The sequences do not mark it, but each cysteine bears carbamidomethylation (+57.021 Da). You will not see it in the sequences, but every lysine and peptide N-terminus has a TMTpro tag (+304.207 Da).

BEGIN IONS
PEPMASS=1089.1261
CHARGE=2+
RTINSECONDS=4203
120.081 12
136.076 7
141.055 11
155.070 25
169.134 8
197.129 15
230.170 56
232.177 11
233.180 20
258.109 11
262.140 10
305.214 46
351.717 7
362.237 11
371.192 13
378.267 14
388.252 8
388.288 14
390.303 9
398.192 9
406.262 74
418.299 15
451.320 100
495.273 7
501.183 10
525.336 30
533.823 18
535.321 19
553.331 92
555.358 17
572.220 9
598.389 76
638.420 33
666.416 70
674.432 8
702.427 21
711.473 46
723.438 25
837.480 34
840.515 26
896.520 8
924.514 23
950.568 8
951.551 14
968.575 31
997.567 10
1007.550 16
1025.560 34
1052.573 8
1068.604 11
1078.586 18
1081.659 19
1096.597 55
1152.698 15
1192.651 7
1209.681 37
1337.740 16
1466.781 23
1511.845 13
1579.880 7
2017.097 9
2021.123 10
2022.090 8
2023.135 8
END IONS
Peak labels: y(1) 451.320, y(2) 598.389, y(3) 711.473, y(4) 840.515, y(5) 968.575, y(6) 1081.659, y(7) 1152.698, y(11) 1511.845, b(1) 406.262, b(2) 553.331, b(3) 666.416, b(4) 723.438, b(5) 837.480, b(6) 924.514, b(7) 1025.560, b(8) 1096.597, b(9) 1209.681, b(10) 1337.740, b(11) 1466.781, b(12) 1579.880, y(5)-H2O 950.568, y(5)-NH3 951.551, b(2)-H2O 535.321, b(7)-H2O 1007.550, b(8)-H2O 1078.586, b(9)-NH3 1192.651, a(1) 378.267, a(2) 525.336, a(3) 638.420, a(6) 896.520, a(7) 997.567, a(8) 1068.604, int(QE) 258.109, int(IQE) 371.192, imm F 120.081, whole tag 305.214
Peptide call: TFIGNSTAIQELFK, firm, 99%
PTMs: only the fixed ones
Chemical formula: C88[13C]14H163N19[15N]4O28
Calculated mass: 2176.2389 Da
Mass error: -0.6 ppm
Explained intensity: 75%
Precursor neutral mass: 2176.238 Da
Order not fixed by the main ion series: none

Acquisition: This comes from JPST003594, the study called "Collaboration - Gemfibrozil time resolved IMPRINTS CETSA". The sample was sourced from Homo sapiens. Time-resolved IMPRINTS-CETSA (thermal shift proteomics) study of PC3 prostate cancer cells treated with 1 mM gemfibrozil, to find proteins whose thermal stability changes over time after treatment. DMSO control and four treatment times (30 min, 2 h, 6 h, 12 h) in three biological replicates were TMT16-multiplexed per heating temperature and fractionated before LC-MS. The sample: strain: PC3; fraction: 18. The digesting enzyme was trypsin. These are HCD spectra acquired on Q Exactive.